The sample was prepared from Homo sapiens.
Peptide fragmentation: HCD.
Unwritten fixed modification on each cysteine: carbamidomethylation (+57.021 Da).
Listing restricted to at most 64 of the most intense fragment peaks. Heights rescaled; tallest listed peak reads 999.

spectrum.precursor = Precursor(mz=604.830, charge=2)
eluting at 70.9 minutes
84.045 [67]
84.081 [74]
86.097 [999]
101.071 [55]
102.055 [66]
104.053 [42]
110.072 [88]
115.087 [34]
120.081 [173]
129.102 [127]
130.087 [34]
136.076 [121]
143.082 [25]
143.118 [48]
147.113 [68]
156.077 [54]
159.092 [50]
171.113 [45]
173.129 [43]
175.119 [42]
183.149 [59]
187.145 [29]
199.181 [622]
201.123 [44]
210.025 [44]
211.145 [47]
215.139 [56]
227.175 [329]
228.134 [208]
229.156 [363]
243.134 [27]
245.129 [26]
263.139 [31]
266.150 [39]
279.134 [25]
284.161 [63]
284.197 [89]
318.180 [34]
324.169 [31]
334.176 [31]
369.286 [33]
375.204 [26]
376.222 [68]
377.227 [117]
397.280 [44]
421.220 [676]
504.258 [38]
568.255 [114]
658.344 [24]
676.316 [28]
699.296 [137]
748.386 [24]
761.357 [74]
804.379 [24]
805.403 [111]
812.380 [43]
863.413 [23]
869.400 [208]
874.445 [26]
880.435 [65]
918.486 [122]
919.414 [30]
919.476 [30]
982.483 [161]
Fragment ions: immonium L/I 86.10, y4 421.22, a2 199.18, b2 227.18, y8 869.40, y9 982.48, y6 699.30, y9-CH4SO 918.49, y5 568.26, y8-CH4SO 805.40, int ILG 284.20, immonium H 110.07, y1 156.08, int LG-CO 143.12, int LG 171.11, b4 397.28, y7 812.38, immonium M 104.05, int PPA 266.15, y5-CH4SO 504.26, a4 369.29, y3 324.17, y7-CH4SO 748.39
Candidate peptides:
  LILGLMM[+15.9949]PPAH, probability 95%
Chemical formula: C55H93N13O13S2; Share of listed intensity explained: 61%; Backbone bonds with an ion: 8 of 10; From protein: Annexin A6 (ANXA6, P08133); Protein positions: 428-438; Neutral mass: 1207.645 Da